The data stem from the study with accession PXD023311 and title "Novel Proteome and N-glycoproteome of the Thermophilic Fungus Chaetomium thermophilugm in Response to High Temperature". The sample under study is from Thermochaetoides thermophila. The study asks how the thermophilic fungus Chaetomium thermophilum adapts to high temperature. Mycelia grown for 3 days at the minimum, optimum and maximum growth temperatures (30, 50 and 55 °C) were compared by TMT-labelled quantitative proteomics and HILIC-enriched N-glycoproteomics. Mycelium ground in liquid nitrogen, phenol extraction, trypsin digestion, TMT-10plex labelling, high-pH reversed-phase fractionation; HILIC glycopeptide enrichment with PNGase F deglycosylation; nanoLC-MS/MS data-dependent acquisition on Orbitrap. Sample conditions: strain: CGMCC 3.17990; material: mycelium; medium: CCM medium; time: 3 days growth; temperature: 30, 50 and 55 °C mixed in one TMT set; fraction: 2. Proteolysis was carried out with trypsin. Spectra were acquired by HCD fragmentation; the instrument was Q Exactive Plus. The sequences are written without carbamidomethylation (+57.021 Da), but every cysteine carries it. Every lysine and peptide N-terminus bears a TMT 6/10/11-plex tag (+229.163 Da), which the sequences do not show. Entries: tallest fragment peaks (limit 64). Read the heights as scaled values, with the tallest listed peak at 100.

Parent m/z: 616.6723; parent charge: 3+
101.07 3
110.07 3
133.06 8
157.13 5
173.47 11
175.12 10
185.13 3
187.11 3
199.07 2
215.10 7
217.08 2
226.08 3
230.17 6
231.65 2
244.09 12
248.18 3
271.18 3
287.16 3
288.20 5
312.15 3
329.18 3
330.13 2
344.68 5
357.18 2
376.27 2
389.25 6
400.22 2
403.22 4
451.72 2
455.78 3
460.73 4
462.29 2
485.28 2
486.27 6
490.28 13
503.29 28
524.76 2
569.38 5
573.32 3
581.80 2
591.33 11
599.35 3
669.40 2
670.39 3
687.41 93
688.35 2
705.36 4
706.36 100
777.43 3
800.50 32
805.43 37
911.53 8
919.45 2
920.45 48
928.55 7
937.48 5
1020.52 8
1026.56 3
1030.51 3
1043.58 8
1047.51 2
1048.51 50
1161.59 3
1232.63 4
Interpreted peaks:
- 175.12: y_1 +R
- 288.20: y_2 +I
- 389.25: y_3 +T
- 503.29: y_4 +N
- 687.41: y_6 +AI
- 800.50: y_7 +L
- 928.55: y_8 +Q
- 1043.58: y_9 +D
- 490.28: b_2 +PY
- 591.33: b_3 +T
- 706.36: b_4 +D
- 805.43: b_5 +V
- 920.45: b_6 +D
- 1048.51: b_7 +Q
- 1161.59: b_8 +L
- 1232.63: b_9 +A
- 271.18: y_2-17
- 485.28: y_4-18
- 486.27: y_4-17
- 599.35: y_5-17
- 669.40: y_6-18
- 670.39: y_6-17
- 911.53: y_8-17
- 455.78: y_8-18^2+
- 1026.56: y_9-17
- 573.32: b_3-18
- 688.35: b_4-18
- 1030.51: b_7-18
- 462.29: a_2
- 777.43: a_5
- 1020.52: a_7
- 157.13: int. LA-28
- 185.13: int. LA
- 187.11: int. DV-28
- 199.07: int. TD-18
- 215.10: int. DV
- 217.08: int. TD
- 244.09: int. DQ
- 329.18: int. INT
- 330.13: int. DVD
- 357.18: int. DQL
- 400.22: int. AINT
- 101.07: imm Q
- 230.17: whole tag
Leading candidate: PYTDVDQLAINTIR (99%)
PTMs: only the fixed ones
Molecular formula: C79[13C]4H135N20[15N]O26
Theoretical neutral mass: 1846.9992 Da
Error: -2.2 ppm
Matched intensity: 88%
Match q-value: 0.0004
Source protein: Transketolase (CTHT_0066780, G0SGL7)
Position in protein: 2-15
Observed mass: 1846.995 Da
Order not shown by the fragments: P1-Y2